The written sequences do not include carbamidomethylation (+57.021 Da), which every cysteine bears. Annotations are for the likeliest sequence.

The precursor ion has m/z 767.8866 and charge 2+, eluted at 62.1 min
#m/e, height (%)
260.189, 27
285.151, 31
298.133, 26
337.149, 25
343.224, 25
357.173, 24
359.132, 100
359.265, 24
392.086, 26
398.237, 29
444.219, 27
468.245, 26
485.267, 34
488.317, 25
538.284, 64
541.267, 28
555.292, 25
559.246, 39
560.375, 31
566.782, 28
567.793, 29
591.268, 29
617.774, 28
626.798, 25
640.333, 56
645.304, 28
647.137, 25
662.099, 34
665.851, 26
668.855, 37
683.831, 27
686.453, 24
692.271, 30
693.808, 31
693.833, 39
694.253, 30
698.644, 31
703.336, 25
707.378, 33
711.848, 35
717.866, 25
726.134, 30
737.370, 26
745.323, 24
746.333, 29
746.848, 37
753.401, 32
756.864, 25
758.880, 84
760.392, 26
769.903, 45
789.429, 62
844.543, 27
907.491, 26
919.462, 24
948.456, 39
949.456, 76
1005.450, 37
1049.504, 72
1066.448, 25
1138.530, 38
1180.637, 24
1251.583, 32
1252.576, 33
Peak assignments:
| m/z | ion |
|---|---|
| 359.265 | y(3) |
| 398.237 | b(4) |
| 468.245 | b(5)-NH3 |
| 485.267 | b(5) |
| 617.774 | y(11)-NH3(2+) |
| 746.333 | b(7) |
| 758.880 | prec-H2O(2+) |
| 789.429 | y(7) |
| 949.456 | y(8) |
| 1251.583 | y(11) |
| 1252.576 | y(11) isotope |
Peptide: LGLNSTCDDSILVK
Confidence in the match: 85%
Could also be: anything else (15%)
Modified residues: only the fixed ones; Formula: C64H111N17O24S; Calculated monoisotopic mass: 1533.7709 Da; Bond coverage: 6 of 13; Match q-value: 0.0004; Precursor neutral mass: 1533.759 Da; Termini: one end was not made by the enzyme

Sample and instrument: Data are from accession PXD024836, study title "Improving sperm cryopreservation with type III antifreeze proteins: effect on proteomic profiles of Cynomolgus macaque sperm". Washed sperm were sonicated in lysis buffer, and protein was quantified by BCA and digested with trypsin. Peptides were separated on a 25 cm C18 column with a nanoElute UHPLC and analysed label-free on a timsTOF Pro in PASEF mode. Sample details: organism: Macaca fascicularis; material: sperm. Protease used: trypsin. Instrument used: timsTOF Pro.